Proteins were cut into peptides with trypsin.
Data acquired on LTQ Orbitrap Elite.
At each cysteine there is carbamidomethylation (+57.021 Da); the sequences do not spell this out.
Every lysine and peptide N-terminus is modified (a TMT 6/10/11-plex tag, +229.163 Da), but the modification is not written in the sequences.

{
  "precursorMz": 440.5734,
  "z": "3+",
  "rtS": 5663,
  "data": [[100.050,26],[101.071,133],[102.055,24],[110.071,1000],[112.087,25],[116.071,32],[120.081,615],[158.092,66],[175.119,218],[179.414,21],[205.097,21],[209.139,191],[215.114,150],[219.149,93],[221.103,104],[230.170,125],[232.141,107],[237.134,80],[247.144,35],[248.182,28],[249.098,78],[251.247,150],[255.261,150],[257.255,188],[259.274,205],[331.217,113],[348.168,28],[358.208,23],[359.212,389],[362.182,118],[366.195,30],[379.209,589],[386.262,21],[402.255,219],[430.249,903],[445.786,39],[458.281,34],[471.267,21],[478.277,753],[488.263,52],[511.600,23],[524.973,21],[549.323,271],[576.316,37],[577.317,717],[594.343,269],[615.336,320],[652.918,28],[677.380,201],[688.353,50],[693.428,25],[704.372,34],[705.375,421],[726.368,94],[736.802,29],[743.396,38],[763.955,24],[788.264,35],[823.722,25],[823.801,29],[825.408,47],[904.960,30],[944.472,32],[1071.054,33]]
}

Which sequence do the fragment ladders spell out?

The precursor m/z of 440.5734 at charge 3+ translates to a neutral mass of 1318.698 Da.

y fragments, read from the C-terminus, starting with one water and one proton (19.018):
y1 175.119: +156.101 = R
y2 232.141: +57.022 = G
y3 379.209: +147.068 = F
y4 478.277: +99.068 = V
y5 615.336: +137.059 = H
y6 743.396: +128.060 = Q
Intact peptide (MH+) less the final y ion: 576.31 = a gap of unknown composition

b ions: N-terminus first, starting mass one proton (1.007):
b1 359.212: +358.205 = E with the terminal +229.16
b2 430.249: +71.037 = A
b3 577.317: +147.068 = F
b4 705.375: +128.058 = Q

The peptide in the match is EAFQHVFGR, at 1318.699 Da by calculation.

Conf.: very high
Matched peaks:
110.071: Imm-H
430.249: b2
478.277: y4
577.317: b3
120.081: Imm-F
379.209: y3
705.375: b4
359.212: b1
615.336: y5
549.323: a3
402.255: a2
175.119: y1
677.380: a4
209.139: internal HV-CO
215.114: y2-NH3
101.071: Imm-Q
230.170: tag ion
362.182: y3-NH3
331.217: a1
232.141: y2
726.368: y6-NH3
219.149: internal VF-CO
237.134: internal HV
158.092: y1-NH3
688.353: b4-NH3
825.408: b5-NH3
743.396: y6
247.144: internal VF
944.472: y8-NH3
112.087: Imm-R-NH3
102.055: Imm-E
205.097: internal FG